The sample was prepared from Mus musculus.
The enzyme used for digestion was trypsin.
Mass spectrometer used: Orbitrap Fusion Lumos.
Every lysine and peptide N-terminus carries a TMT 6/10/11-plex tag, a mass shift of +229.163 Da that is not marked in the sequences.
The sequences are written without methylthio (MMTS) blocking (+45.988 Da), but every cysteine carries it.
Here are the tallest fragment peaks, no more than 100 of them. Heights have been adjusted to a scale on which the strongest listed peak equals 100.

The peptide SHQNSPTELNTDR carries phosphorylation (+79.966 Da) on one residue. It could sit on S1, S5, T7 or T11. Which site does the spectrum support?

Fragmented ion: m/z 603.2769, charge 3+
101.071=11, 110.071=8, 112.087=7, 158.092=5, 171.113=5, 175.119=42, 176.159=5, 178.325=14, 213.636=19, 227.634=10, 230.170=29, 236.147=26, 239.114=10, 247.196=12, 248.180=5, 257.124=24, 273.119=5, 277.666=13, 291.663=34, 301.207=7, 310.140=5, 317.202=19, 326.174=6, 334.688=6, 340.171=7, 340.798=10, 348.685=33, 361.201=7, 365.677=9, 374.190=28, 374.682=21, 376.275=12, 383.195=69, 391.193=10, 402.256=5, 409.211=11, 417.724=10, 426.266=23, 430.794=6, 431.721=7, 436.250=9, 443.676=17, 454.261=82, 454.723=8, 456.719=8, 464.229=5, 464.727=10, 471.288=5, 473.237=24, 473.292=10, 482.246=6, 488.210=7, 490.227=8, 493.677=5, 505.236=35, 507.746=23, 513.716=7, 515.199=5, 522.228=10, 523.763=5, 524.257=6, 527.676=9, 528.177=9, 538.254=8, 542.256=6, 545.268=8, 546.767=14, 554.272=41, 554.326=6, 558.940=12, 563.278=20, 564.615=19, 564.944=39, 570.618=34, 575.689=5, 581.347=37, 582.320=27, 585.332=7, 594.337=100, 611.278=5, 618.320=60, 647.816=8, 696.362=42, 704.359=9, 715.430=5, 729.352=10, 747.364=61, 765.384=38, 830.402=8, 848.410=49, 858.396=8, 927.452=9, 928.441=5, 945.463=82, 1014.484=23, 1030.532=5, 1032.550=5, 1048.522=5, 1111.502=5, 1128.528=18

The modification is assigned to S5: SHQNS[+79.9663]PTELNTDR. The ions y8++ at 473.237, y7 at 848.410 and y8 at 945.463 fit S5 and not T7. Take b3++ at 291.663, b2 at 454.261 and b4 at 696.362: this evidence fits S5 and not S1. Looking at y5 at 618.320, y6 at 747.364 and y8 at 945.463, the match is with S5, not with T11.

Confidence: secure
Assignments:
| m/z | ion |
|---|---|
| 101.071 | Imm-Q |
| 110.071 | Imm-H |
| 112.087 | Imm-R-NH3 |
| 158.092 | y1-NH3 |
| 175.119 | y1 |
| 227.634 | b2++ |
| 230.170 | cleaved tag |
| 273.119 | y2-NH3 |
| 291.663 | b3++ |
| 317.202 | b1 |
| 340.171 | b4-NH3++ |
| 348.685 | b4++ |
| 383.195 | b5-H3PO4++ |
| 391.193 | y3 |
| 426.266 | a2 |
| 431.721 | b6-H3PO4++ |
| 436.250 | b2-H2O |
| 454.261 | b2 |
| 464.229 | y8-H2O++ |
| 464.727 | y8-NH3++ |
| 473.237 | y8++ |
| 482.246 | b7-H3PO4++ |
| 488.210 | y4-NH3 |
| 505.236 | y4 |
| 507.746 | y9-H3PO4++ |
| 522.228 | b7-H2O++ |
| 546.767 | b8-H3PO4++ |
| 554.326 | a3 |
| 570.618 | prec-H3PO4+++ |
| 582.320 | b3 |
| 618.320 | y5 |
| 696.362 | b4 |
| 729.352 | y6-H2O |
| 747.364 | y6 |
| 765.384 | b5-H3PO4 |
| 830.402 | y7-H2O |
| 848.410 | y7 |
| 927.452 | y8-H2O |
| 928.441 | y8-NH3 |
| 945.463 | y8 |
| 1014.484 | y9-H3PO4 |
| 1128.528 | y10-H3PO4 |